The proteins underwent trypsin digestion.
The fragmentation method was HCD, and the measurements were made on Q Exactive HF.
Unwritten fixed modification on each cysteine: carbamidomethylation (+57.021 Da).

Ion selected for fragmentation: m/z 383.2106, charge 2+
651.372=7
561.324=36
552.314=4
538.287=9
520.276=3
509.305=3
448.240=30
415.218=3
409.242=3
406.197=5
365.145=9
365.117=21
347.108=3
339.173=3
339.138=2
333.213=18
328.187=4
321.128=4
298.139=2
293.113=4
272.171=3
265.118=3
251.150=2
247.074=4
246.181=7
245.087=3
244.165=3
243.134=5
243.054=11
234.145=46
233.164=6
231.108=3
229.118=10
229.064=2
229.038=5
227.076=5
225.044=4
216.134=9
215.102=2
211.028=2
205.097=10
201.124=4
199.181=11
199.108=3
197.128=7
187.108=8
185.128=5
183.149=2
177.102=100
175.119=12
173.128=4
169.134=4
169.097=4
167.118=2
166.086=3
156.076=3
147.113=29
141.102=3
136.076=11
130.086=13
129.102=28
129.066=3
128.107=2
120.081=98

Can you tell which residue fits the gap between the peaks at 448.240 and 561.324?
The step is 113.084; leucine or isoleucine (L/I) has residue mass 113.084 and matches it.

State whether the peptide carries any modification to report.
No, nothing to report.

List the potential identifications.
GFIDVSK 95%

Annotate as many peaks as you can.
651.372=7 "?"
561.324=36 "y5"
552.314=4 "?"
538.287=9 "?"
520.276=3 "?"
509.305=3 "?"
448.240=30 "y4"
415.218=3 "IDVS internal"
409.242=3 "?"
406.197=5 "?"
365.145=9 "?"
365.117=21 "?"
347.108=3 "?"
339.173=3 "?"
339.138=2 "?"
333.213=18 "y3"
328.187=4 "IDV internal"
321.128=4 "?"
298.139=2 "?"
293.113=4 "?"
272.171=3 "?"
265.118=3 "?"
251.150=2 "?"
247.074=4 "?"
246.181=7 "?"
245.087=3 "?"
244.165=3 "?"
243.134=5 "?"
243.054=11 "?"
234.145=46 "y2"
233.164=6 "?"
231.108=3 "?"
229.118=10 "ID internal"
229.064=2 "?"
229.038=5 "?"
227.076=5 "?"
225.044=4 "?"
216.134=9 "y2-H2O"
215.102=2 "DV internal"
211.028=2 "?"
205.097=10 "b2"
201.124=4 "ID-CO internal"
199.181=11 "?"
199.108=3 "?"
197.128=7 "?"
187.108=8 "VS internal"
185.128=5 "?"
183.149=2 "?"
177.102=100 "a2"
175.119=12 "?"
173.128=4 "?"
169.134=4 "?"
169.097=4 "VS-H2O internal"
167.118=2 "?"
166.086=3 "?"
156.076=3 "?"
147.113=29 "y1"
141.102=3 "?"
136.076=11 "?"
130.086=13 "y1-NH3"
129.102=28 "y1-H2O"
129.066=3 "?"
128.107=2 "?"
120.081=98 "F immonium"

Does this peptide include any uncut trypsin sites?
There are none.

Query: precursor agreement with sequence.
Computed m/z 383.2107, giving -0.3 ppm error.